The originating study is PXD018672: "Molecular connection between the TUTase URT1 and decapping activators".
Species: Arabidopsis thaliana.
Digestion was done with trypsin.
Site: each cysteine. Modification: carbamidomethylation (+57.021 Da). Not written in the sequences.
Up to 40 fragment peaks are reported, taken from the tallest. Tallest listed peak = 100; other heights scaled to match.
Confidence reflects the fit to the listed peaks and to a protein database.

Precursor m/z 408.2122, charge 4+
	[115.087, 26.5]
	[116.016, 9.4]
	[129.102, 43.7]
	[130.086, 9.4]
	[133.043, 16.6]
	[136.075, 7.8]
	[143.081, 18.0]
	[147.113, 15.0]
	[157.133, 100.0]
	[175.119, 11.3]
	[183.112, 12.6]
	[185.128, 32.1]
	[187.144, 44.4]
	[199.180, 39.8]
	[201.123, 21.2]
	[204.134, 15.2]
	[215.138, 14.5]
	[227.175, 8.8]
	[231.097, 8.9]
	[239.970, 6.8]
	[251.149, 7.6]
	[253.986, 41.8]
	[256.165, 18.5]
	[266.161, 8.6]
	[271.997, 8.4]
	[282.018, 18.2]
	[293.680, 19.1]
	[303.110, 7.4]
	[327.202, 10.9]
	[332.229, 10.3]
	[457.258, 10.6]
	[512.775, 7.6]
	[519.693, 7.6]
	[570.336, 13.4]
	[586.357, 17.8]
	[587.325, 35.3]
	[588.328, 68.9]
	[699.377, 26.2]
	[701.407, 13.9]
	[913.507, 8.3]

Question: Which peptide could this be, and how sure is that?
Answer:
* AIAACTETIETHKGK 0.99

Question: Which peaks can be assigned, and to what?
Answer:
y1+: 147.113
y2+: 204.134
y3+: 332.229
y5+: 570.336
y6+: 699.377
y8+: 913.507
y8++: 457.258
b2+: 185.128
b3+: 256.165
b4+: 327.202
y1-H2O+: 129.102
y1-NH3+: 130.086
y9-H2O++: 512.775
a2+: 157.133
int(AAC): 303.110
immonium C(cam): 133.043

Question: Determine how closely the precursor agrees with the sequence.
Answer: m/z calculated: 408.2121. Resulting error: +0.3 ppm.

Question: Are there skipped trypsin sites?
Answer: After K13; 1 in total.

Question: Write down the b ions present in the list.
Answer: b2, b3 and b4.

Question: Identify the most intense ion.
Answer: That peak, m/z 157.133, is a2+: the first 2 residues (AI), charge 1+, minus CO.